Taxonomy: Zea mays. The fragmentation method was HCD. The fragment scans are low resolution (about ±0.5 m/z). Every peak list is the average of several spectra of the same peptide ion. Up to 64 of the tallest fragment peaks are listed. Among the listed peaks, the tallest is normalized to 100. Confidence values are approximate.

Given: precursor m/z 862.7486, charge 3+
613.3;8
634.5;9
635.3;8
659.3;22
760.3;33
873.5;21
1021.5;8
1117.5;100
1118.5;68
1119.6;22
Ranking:
1. M[+15.9949]ELSSLTQTN[+0.9840]M[+15.9949]SLPFITATADGPK | 35%
2. M[+15.9949]ELSSLTQ[+0.9840]TNM[+15.9949]SLPFITATADGPK | 25%
Assigned peaks, assuming the first: 1117.5 -> y11+, 1118.5 -> y11+ isotope, 760.3 -> y8+, 659.3 -> y7+ or y13++, 873.5 -> y9+